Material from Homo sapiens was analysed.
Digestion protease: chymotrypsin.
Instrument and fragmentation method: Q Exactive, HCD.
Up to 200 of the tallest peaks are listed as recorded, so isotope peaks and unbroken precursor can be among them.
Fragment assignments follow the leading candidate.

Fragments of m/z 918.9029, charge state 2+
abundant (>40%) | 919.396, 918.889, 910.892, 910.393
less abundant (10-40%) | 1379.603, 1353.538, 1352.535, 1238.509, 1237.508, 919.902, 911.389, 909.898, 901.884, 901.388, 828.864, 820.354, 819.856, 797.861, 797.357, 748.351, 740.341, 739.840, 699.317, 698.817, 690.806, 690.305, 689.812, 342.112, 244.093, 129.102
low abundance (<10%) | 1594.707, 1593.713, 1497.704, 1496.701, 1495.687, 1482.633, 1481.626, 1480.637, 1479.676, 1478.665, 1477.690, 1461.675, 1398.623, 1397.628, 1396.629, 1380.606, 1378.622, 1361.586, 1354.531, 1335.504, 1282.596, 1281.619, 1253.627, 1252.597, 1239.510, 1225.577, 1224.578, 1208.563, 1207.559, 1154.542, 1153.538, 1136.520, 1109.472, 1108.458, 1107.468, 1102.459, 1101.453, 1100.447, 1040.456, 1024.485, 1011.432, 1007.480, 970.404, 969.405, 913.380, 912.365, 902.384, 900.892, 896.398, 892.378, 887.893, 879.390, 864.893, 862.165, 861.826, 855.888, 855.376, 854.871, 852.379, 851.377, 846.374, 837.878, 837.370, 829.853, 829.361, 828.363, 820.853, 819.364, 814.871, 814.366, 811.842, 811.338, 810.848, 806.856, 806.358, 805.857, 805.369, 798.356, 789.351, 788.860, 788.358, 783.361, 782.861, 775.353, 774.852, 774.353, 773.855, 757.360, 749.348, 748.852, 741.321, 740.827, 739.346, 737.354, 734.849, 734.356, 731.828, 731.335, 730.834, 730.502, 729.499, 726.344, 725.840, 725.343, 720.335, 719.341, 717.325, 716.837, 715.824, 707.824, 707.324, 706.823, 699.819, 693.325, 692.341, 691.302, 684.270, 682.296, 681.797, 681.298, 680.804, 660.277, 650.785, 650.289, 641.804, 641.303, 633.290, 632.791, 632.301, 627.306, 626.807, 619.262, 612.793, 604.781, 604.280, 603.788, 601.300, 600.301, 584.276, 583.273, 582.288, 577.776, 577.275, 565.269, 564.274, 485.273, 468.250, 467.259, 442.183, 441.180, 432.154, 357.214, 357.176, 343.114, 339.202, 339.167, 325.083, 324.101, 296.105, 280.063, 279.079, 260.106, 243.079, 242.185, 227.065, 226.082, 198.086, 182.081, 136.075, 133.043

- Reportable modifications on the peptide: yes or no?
  Affirmative: carbamidomethylation on C14.

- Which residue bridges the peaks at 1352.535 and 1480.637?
  gap=128.102; residue=lysine (K); residue mass=128.095

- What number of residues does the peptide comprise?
  It has 15 residues.

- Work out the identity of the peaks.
  182.081  y1
342.112  y2
441.180  y3
684.270  y6
969.405  y8
1100.447  y9
1237.508  y10
619.262  y10^2+
1352.535  y11
1480.637  y12
740.827  y12^2+
1593.713  y13
797.357  y13^2+
854.871  y14^2+
244.093  b2
357.176  b3
485.273  b4
600.301  b5
737.354  b6
1153.538  b9
577.275  b9^2+
1224.578  b10
612.793  b10^2+
641.303  b11^2+
1396.629  b12
698.817  b12^2+
1495.687  b13
748.351  b13^2+
828.363  b14^2+
324.101  y2-H2O
1335.504  y11-NH3
788.358  y13-H2O^2+
226.082  b2-H2O
227.065  b2-NH3
339.167  b3-H2O
467.259  b4-H2O
468.250  b4-NH3
582.288  b5-H2O
583.273  b5-NH3
719.341  b6-H2O
720.335  b6-NH3
851.377  b7-NH3
1007.480  b8-NH3
1136.520  b9-NH3
1207.559  b10-NH3
603.788  b10-H2O^2+
604.280  b10-NH3^2+
632.301  b11-H2O^2+
632.791  b11-NH3^2+
1378.622  b12-H2O
1379.603  b12-NH3
689.812  b12-H2O^2+
690.305  b12-NH3^2+
1477.690  b13-H2O
1478.665  b13-NH3
739.346  b13-H2O^2+
739.840  b13-NH3^2+
819.364  b14-H2O^2+
819.856  b14-NH3^2+
909.898  precursor-H2O^2+
910.393  precursor-NH3^2+
242.185  LK internal
260.106  VC[Carbamidomethyl] internal
357.214  DLK internal
432.154  GDVC[Carbamidomethyl] internal
133.043  C(cam) immonium
136.075  Y immonium
343.114  y2 iso1
442.183  y3 iso1
577.776  b9^2+ iso1
584.276  b5-NH3 iso1
601.300  b5 iso1
604.781  b10-NH3^2+ iso1
633.290  b11-NH3^2+ iso1
641.804  b11^2+ iso1
690.806  b12-NH3^2+ iso1
691.302  b12-NH3^2+ iso2
699.317  b12^2+ iso1
699.819  b12^2+ iso2
740.341  b13-NH3^2+ iso1
748.852  b13^2+ iso1
749.348  b13^2+ iso2
788.860  y13-H2O^2+ iso1
797.861  y13^2+ iso1
798.356  y13^2+ iso2
820.354  b14-NH3^2+ iso1
820.853  b14-NH3^2+ iso2
828.864  b14^2+ iso1
829.361  b14^2+ iso2
852.379  b7-NH3 iso1
855.376  y14^2+ iso1
910.892  precursor-NH3^2+ iso1
911.389  precursor-NH3^2+ iso2
970.404  y8 iso1
1101.453  y9 iso1
1102.459  y9 iso2
1154.542  b9 iso1
1208.563  b10-NH3 iso1
1225.577  b10 iso1
1238.509  y10 iso1
1239.510  y10 iso2
1353.538  y11 iso1
1354.531  y11 iso2
1380.606  b12-NH3 iso1
1397.628  b12 iso1
1398.623  b12 iso2
1479.676  b13-NH3 iso1
1496.701  b13 iso1
1497.704  b13 iso2
1594.707  y13 iso1

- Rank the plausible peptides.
  QDLKDHMREAGDVC[Carbamidomethyl]Y
Confidence: almost certain

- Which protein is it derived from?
  Serine/arginine-rich splicing factor 1 (SRSF1, Q07955), residues 135 to 149 (other genes whose proteins hold it: 1).

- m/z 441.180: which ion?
  That peak, m/z 441.180, is y3: the last 3 residues (VCY), charge 1+.